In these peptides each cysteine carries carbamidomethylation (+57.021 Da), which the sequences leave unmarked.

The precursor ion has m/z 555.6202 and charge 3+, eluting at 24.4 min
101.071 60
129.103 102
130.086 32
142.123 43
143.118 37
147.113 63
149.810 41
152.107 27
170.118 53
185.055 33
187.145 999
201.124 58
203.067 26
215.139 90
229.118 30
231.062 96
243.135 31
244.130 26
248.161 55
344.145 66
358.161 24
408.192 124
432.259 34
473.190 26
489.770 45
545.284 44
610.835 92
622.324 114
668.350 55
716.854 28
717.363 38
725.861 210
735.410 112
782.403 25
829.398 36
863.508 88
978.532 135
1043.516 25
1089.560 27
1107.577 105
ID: TIDDLEDKLK[+86.0368]CTK
How sure: high
Modified residues: hydroxyisobutyrylation on K10
Error: +3.0 ppm
Bond coverage: 12 of 12
Peak identities: 147.113 = y1+ | 248.161 = y2+ | 408.192 = y3+ | 622.324 = y4+ | 735.410 = y5+ | 863.508 = y6+ | 432.259 = y6++ | 978.532 = y7+ | 489.770 = y7++ | 1107.577 = y8+ | 610.835 = y9++ | 668.350 = y10++ | 725.861 = y11++ | 782.403 = y12++ | 215.139 = b2+ | 129.103 = y1-H2O+ | 130.086 = y1-NH3+ | 1089.560 = y8-H2O+ | 545.284 = y8-H2O++ | 716.854 = y11-H2O++ | 187.145 = a2+ | 201.124 = ID-CO internal | 203.067 = DD-CO internal | 229.118 = ID internal | 231.062 = DD internal | 243.135 = LE internal | 244.130 = DK internal | 344.145 = IDD internal | 358.161 = DLE internal | 473.190 = DDLE internal

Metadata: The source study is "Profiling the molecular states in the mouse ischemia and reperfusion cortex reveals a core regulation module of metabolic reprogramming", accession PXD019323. Biological source: Mus musculus. The peptides come from proteins digested with trypsin. Data were collected with HCD fragmentation on Q Exactive Plus.